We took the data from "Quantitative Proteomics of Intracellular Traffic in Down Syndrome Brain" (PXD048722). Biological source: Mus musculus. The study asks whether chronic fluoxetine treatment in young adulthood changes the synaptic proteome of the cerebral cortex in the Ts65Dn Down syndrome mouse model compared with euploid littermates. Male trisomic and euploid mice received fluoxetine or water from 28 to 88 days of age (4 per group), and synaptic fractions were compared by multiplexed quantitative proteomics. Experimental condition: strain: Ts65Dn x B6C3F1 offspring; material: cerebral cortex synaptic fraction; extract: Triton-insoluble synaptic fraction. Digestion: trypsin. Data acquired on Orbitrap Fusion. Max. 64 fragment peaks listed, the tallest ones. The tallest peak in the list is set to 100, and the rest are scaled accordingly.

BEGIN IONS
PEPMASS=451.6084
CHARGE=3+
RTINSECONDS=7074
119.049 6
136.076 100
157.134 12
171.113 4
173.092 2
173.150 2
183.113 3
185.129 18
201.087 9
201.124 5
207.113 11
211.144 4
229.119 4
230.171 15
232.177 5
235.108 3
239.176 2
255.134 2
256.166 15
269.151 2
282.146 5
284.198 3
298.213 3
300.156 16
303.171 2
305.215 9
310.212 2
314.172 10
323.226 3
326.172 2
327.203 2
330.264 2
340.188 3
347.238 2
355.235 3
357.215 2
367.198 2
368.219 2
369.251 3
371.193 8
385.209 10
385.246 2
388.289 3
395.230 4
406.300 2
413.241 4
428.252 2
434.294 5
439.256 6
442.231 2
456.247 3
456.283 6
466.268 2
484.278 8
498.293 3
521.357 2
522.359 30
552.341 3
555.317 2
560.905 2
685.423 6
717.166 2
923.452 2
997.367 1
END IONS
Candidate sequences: {"LAEVALAYAK[TMTpro]": "99%"}
Modified residues: a TMTpro tag on K10; Calculated monoisotopic mass: 1351.8036 Da; Share of listed intensity explained: 73%; Source protein: Delta-aminolevulinic acid dehydratase (Alad, P10518); Position in protein: 150-159; Protein's organism: Mus musculus; Observed mass: 1351.803 Da
Assigned peaks:
- 136.076: immonium Y
- 157.134: a2
- 171.113: internal VA
- 173.092: internal AE-28
- 185.129: b2
- 201.087: internal AE
- 201.124: internal EV-28
- 207.113: internal AY-28
- 229.119: internal EV
- 235.108: internal AY
- 256.166: internal ALA
- 282.146: internal AEV-18
- 284.198: internal VAL
- 300.156: internal AEV
- 305.215: tag ion
- 314.172: b3
- 355.235: internal VALA
- 371.193: internal AEVA
- 385.246: a4
- 395.230: b4-18
- 413.241: b4
- 434.294: y1-17
- 456.283: a5
- 466.268: b5-18
- 484.278: b5
- 522.359: y2
- 685.423: y3